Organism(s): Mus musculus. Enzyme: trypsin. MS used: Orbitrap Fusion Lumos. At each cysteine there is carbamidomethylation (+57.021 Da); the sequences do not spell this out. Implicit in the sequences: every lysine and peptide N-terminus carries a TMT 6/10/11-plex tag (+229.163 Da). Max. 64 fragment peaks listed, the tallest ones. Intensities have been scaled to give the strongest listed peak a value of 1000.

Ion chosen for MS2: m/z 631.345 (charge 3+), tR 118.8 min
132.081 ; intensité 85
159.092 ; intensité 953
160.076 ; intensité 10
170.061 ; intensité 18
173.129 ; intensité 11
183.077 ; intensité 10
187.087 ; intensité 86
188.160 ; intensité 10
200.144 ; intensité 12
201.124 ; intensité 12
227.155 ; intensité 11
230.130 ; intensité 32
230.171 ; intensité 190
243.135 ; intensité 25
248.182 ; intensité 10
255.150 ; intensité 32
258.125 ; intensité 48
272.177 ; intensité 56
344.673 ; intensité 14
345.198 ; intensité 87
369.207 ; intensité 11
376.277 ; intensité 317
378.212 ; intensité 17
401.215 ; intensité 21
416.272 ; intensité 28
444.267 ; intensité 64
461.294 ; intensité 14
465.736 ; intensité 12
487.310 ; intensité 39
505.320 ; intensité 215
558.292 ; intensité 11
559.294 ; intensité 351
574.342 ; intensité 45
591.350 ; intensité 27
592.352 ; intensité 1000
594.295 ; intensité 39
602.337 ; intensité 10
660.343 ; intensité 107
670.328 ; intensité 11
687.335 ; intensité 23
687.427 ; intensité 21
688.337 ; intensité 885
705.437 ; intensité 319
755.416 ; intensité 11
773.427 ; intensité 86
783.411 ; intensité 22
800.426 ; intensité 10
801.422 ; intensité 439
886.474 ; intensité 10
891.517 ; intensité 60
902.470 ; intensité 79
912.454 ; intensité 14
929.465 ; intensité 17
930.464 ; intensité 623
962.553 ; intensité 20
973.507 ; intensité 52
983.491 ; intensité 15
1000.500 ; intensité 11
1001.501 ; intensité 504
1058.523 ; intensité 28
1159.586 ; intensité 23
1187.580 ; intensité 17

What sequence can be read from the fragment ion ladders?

With a charge of 3+, the precursor at m/z 631.345 amounts to 1891.013 Da as a neutral molecule.

From the C-terminus, the y series, with water plus one proton (19.018) as its origin:
y1 376.277: +357.259 = K(+229.16)
y2 505.320: +129.043 = E
y3 592.352: +87.032 = S
y4 705.437: +113.085 = L/I
y5 891.517: +186.080 = W
y6 962.553: +71.036 = A
Mass difference, last y ion to MH+: 929.47 = an open gap

b ladder (N-terminus first), start = proton (1.007):
b1 345.198: +344.191 = D with the terminal +229.16
b2 444.267: +99.069 = V
b3 559.294: +115.027 = D
b4 688.337: +129.043 = E
b5 801.422: +113.085 = L/I
b6 930.464: +129.042 = E
b7 1001.501: +71.037 = A
b8 1187.580: +186.079 = W

The peptide DVDEIEAWISEK is the match, with a theoretical mass of 1890.998 Da. The ladders do not distinguish L from I.

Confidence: 99%
Fragment matches: 376.277 = y1, 505.320 = y2, 592.352 = y3, 705.437 = y4, 891.517 = y5, 962.553 = y6, 345.198 = b1, 444.267 = b2, 559.294 = b3, 688.337 = b4, 801.422 = b5, 930.464 = b6, 1001.501 = b7, 1187.580 = b8, 487.310 = y2-H2O, 574.342 = y3-H2O, 687.427 = y4-H2O, 670.328 = b4-H2O, 783.411 = b5-H2O, 912.454 = b6-H2O, 983.491 = b7-H2O, 416.272 = a2, 660.343 = a4, 773.427 = a5, 902.470 = a6, 973.507 = a7, 1159.586 = a8, 173.129 = int(IS-CO), 201.124 = int(IS), 230.130 = int(AW-CO), 243.135 = int(EI), 258.125 = int(AW), 159.092 = immonium W, 230.171 = tag ion